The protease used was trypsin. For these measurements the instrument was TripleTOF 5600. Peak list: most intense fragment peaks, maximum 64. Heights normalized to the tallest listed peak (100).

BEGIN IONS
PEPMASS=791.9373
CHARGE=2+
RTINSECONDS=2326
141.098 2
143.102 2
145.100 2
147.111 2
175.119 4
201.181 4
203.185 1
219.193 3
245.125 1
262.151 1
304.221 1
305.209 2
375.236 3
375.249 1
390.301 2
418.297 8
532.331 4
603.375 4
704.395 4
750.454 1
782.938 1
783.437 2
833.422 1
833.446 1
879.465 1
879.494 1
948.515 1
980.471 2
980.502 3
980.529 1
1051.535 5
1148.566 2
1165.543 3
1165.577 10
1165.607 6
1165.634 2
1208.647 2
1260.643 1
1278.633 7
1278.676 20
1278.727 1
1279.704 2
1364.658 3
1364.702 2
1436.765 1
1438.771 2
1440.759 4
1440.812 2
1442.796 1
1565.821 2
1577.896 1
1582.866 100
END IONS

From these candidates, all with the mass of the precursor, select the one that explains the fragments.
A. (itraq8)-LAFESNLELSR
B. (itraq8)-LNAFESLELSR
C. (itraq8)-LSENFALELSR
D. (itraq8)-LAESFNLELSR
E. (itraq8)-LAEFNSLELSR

Option B. The b and y ions that match come to 6 for A, 14 for B, 6 for C, 6 for D and 8 for E.

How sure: secure, 99%
Interpreted peaks:
* 175.12 = y1
* 262.15 = y2
* 375.24 = y3
* 704.40 = y6
* 833.45 = y7
* 980.50 = y8
* 1051.54 = y9
* 1165.58 = y10
* 418.30 = b1
* 532.33 = b2
* 603.38 = b3
* 750.45 = b4
* 879.49 = b5
* 1208.65 = b8
* 245.13 = y2-NH3
* 1148.57 = y10-NH3
* 948.52 = b6-H2O
* 390.30 = a1
* 782.94 = precursor-H2O++
* 783.44 = precursor-NH3++
* 1582.87 = precursor